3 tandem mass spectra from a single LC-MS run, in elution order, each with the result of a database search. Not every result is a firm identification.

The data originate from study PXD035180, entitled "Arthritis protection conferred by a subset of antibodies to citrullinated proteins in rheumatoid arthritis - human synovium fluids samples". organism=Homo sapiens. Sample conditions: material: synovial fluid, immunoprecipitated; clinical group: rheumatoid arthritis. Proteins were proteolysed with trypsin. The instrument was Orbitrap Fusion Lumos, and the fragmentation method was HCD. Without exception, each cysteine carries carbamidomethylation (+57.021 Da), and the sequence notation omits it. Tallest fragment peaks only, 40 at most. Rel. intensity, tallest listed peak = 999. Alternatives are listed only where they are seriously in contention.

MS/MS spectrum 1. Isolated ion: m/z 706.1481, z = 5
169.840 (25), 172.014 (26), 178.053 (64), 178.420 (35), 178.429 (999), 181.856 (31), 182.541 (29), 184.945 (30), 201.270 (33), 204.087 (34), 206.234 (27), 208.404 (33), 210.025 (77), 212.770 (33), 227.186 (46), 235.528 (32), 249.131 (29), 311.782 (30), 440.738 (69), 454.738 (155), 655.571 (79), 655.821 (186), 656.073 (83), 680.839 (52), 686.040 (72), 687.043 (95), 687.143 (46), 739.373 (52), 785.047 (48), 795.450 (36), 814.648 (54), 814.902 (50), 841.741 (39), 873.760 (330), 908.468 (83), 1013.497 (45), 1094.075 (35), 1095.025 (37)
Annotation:
739.373  y13²⁺
1013.497  y17²⁺
1095.025  y18²⁺
873.760  y22³⁺
908.468  b8
454.738  b8²⁺
Suggested sequence: SGKFTCKVPGLYYFTYHASSRGNLCVNLMR (low, 60%)

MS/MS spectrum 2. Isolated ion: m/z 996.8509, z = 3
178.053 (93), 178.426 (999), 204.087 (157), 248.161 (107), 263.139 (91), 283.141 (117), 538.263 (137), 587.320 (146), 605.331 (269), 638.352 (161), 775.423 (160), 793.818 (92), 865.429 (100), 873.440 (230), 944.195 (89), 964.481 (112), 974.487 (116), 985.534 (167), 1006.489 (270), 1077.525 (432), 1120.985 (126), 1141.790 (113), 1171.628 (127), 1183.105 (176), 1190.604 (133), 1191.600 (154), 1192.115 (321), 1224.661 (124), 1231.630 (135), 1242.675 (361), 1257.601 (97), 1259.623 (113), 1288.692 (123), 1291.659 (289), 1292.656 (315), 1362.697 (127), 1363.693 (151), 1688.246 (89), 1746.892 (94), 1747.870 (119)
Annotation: nothing assigned
Suggested sequence: no reliable match

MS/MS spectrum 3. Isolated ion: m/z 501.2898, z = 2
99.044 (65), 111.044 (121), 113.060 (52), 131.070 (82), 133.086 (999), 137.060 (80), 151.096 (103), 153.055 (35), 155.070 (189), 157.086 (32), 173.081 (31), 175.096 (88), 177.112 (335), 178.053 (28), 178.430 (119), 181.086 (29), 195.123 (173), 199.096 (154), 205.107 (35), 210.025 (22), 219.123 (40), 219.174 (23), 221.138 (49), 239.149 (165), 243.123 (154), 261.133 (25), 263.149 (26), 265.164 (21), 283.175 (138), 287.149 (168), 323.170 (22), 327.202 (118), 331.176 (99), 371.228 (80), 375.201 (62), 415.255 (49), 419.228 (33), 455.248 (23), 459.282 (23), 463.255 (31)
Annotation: nothing assigned
Suggested sequence: unknown